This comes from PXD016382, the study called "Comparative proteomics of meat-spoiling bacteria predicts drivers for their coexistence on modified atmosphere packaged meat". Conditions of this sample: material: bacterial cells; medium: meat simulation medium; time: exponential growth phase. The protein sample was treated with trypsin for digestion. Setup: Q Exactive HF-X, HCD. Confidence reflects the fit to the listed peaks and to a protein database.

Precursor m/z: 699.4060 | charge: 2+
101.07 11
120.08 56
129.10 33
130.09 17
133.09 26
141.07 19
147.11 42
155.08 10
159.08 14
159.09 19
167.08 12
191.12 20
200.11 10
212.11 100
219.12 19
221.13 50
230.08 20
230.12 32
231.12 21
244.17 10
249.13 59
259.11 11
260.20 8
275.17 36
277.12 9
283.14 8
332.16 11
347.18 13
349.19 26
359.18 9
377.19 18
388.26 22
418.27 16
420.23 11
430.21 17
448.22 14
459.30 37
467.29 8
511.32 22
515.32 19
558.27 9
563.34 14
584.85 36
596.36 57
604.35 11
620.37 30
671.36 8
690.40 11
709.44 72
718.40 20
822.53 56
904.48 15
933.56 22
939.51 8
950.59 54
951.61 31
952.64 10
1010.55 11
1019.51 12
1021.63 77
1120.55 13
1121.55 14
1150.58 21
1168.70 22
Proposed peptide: GTAFAQILHALGAK
Assignment confidence: 99%
Chemical formula: C64H104N18O17; Theoretical neutral mass: 1396.7827 Da; Bond coverage: 11 of 13; Precursor neutral mass: 1396.797 Da; Termini: one end was not made by the enzyme
Marked peaks: 101.07 [imm. Q] | 120.08 [imm. F] | 129.10 [y1-H2O+] | 130.09 [y1-NH3+] | 141.07 [b2-H2O+] | 147.11 [y1+] | 159.08 [b2+] | 191.12 [int AF-CO] | 200.11 [int AQ] | 212.11 [b3-H2O+] | 219.12 [int AF] | 230.12 [b3+] | 275.17 [y3+] | 347.18 [int FAQ] | 349.19 [a4+] | 359.18 [b4-H2O+] | 377.19 [b4+] | 388.26 [y4+] | 420.23 [a5+] | 430.21 [b5-H2O+] | 448.22 [b5+] | 459.30 [y5+] | 467.29 [y9-NH3++] | 511.32 [y10++] | 558.27 [b6-H2O+] | 584.85 [y11++] | 596.36 [y6+] | 620.37 [y12++] | 671.36 [b7-H2O+] | 690.40 [prec-H2O++] | 709.44 [y7+] | 822.53 [y8+] | 933.56 [y9-NH3+] | 939.51 [b9+] | 950.59 [y9+] | 1010.55 [b10+] | 1021.63 [y10+] | 1168.70 [y11+]